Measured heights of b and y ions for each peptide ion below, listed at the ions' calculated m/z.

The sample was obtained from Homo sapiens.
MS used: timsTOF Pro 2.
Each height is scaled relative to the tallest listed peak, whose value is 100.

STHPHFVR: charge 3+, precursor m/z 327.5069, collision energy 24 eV
274.187 10 y2
279.661 17 y4²⁺
328.187 40 y5²⁺
354.167 7 b6²⁺
396.717 6 y6²⁺
421.256 59 y3
423.199 6 b4
558.315 69 y4
655.367 100 y5
707.326 13 b6

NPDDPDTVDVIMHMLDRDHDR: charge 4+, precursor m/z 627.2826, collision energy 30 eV
427.205 51 y3
442.157 78 b4
529.246 60 y8²⁺
539.210 29 b5
542.232 37 y4
597.775 63 y9²⁺
654.237 50 b6
663.296 100 y10²⁺
698.333 55 y5
719.838 60 y11²⁺
755.284 53 b7
769.372 25 y12²⁺
813.360 29 y6
826.885 43 y13²⁺
854.353 38 b8
876.419 54 y14²⁺
926.943 46 y15²⁺
969.380 44 b9
984.457 52 y16²⁺
1032.983 19 y17²⁺
1040.459 28 b18²⁺
1068.448 7 b10
1090.497 63 y18²⁺

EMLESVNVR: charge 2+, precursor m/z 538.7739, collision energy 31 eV
374.174 27 b3
388.230 22 y3
487.299 25 y4
574.331 46 y5
703.373 100 y6
816.457 25 y7
947.498 16 y8

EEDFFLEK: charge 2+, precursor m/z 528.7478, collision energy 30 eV
276.155 23 y2
389.239 18 y3
536.308 100 y4
668.256 17 b5
683.376 19 y5
798.403 29 y6
927.446 9 y7

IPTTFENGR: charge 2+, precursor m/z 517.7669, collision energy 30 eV
232.140 35 y2
312.192 23 b3
475.226 48 y4
622.294 77 y5
689.350 25 b6
723.342 78 y6
824.390 100 y7
860.415 5 b8
921.442 41 y8

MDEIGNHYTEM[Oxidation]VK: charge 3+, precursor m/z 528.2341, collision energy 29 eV
247.075 62 b2
376.117 21 b3
393.217 45 y3
393.689 35 y6²⁺
462.218 53 y7²⁺
519.240 40 y8²⁺
522.259 36 y4
547.750 58 y9²⁺
604.292 64 y10²⁺
623.307 100 y5
668.814 68 y11²⁺
726.327 78 y12²⁺
786.370 21 y6
923.429 30 y7
1094.494 31 y9
1190.478 32 b10
1207.578 32 y10

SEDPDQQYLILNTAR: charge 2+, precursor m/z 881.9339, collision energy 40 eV
347.204 56 y3
461.247 52 y4
574.331 56 y5
672.247 100 b6
687.415 89 y6
800.306 49 b7
800.499 46 y7
963.369 28 b8
1076.453 40 b9
1091.621 66 y9
1302.621 31 b11
1334.706 32 y11
1431.759 36 y12

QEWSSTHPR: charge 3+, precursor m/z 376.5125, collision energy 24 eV
272.172 46 y2
299.159 100 y5²⁺
342.675 41 y6²⁺
409.231 44 y3
444.188 14 b3
510.278 63 y4
597.310 65 y5
684.342 56 y6
870.422 57 y7

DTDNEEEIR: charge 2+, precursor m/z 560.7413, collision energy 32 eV
217.082 17 b2
288.203 29 y2
417.246 31 y3
446.152 27 b4
546.288 100 y4
575.194 43 b5
675.331 62 y5
789.374 80 y6
904.401 65 y7
946.364 26 b8
1005.448 13 y8